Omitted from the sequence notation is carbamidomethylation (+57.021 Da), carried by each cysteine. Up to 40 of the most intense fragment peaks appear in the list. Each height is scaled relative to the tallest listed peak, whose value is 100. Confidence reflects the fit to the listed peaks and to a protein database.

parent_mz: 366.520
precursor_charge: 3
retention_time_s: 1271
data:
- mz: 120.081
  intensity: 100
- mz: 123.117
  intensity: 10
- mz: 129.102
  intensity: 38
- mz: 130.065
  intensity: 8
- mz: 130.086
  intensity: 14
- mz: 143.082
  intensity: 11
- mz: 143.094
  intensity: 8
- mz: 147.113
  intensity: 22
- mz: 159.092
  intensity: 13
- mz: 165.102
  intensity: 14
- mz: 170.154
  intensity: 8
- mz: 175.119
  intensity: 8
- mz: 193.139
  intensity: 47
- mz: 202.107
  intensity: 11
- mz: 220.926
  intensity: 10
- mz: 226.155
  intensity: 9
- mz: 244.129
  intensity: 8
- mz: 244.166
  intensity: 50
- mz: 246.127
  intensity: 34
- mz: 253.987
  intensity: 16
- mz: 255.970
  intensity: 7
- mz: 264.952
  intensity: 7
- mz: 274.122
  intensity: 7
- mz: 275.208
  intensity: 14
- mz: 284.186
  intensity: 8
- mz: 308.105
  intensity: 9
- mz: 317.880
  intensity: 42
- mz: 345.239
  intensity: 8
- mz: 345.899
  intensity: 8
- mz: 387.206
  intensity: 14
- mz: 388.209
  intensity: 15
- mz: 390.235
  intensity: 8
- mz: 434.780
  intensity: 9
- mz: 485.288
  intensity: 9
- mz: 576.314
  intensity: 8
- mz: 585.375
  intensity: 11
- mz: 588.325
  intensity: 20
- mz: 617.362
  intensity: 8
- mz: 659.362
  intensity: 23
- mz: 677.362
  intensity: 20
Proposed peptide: FCITWDKK
Certainty: very strong
Also possible: nothing close
PTMs: only the fixed ones
Formula: C51H76N12O13S
Matched intensity: 35%
Observed mass: 1096.538 Da
Stretches of unproven order: F1-C2
Interpreted peaks: immonium F at 120.081 | y1-H2O at 129.102 | y1-NH3 at 130.086 | y1 at 147.113 | immonium W at 159.092 | y2 at 275.208 | b2 at 308.105 | y3 at 390.235 | y4 at 576.314 | y5 at 677.362

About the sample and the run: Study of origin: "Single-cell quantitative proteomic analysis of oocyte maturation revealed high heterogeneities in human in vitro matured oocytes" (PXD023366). The sample originates from Homo sapiens. Single-cell label-free proteomics compared human oocytes at the germinal vesicle (immature) stage with metaphase II oocytes matured in vitro or in vivo, to describe protein changes during maturation and heterogeneity of in vitro matured oocytes. Several oocytes were often taken from the same donor. Digestion enzyme: trypsin. Instrument: Q Exactive HF, HCD.